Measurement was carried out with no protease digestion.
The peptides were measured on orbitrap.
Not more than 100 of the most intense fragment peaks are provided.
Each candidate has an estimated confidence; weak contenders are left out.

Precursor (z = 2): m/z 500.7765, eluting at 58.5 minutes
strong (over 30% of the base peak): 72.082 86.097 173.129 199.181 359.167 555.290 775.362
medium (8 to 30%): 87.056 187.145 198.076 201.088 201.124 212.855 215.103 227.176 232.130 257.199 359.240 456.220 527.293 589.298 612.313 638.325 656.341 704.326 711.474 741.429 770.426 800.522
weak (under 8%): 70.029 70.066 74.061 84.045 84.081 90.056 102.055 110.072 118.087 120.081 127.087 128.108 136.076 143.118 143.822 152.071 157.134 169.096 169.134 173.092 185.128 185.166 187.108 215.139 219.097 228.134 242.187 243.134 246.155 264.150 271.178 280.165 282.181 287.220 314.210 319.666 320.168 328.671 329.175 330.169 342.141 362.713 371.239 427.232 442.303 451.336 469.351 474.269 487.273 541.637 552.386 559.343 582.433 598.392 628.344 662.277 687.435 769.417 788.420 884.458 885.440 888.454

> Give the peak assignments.
mz,ion
118.087,y1
232.130,y2
359.167,b3
456.220,b4
555.290,b5
656.341,b6
328.671,b6(2+)
769.417,b7
215.103,y2-NH3
342.141,b3-NH3
638.325,b6-H2O
319.666,b6-H2O(2+)
527.293,a5
628.344,a6
741.429,a7
314.210,VTL internal
70.066,imm. P
72.082,imm. V
74.061,imm. T
86.097,imm. L/I
87.056,imm. N

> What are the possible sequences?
{"RSDPVTLNV": "near certain"}

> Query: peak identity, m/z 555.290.
m/z 555.290 is assigned as b5, that is, the first 5 residues (RSDPV), charge 1+.